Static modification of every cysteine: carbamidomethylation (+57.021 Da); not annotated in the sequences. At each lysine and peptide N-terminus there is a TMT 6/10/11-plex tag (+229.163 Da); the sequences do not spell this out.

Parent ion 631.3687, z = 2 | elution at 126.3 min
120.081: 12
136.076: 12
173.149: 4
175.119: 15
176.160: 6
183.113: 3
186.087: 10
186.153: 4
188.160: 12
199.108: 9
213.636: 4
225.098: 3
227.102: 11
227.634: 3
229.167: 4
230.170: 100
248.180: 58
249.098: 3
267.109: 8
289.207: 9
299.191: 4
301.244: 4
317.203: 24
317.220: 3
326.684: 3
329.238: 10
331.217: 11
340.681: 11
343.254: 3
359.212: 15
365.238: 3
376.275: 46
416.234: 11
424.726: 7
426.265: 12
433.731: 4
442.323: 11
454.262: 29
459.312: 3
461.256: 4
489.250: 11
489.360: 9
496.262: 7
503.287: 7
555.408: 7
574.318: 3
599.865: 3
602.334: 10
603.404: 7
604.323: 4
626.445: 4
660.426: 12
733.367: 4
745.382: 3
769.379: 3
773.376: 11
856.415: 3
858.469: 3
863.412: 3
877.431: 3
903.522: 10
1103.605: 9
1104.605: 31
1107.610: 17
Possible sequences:
* EGWGNLK (0.98)
Modified residues: only the fixed ones | Monoisotopic mass: 1260.7232 Da | Error: -0.3 ppm | Matched intensity: 35% | Bonds covered: 6 of 6 | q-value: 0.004 | Protein match: Acyl-coenzyme A synthetase ACSM3, mitochondrial (ACSM3, Q53FZ2) | Protein's organism: Homo sapiens | Residues the ladder does not order: none
What each peak is:
intact tag	230.17
a1	331.22
b1	359.21
y1	376.28
b2	416.23
y2	489.36
a3	574.32
y3	603.40
y4	660.43
a5	745.38
b5	773.38
y6	903.52

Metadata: Sample from Homo sapiens. Experimental condition: material: lung tissue; clinical group: never-smoker lung adenocarcinoma without EGFR or ALK alteration; extract: tryptic peptides, high-pH reversed-phase fraction, global proteome; fraction: 4. Digestion protease: trypsin. Data were collected with HCD fragmentation on Q Exactive.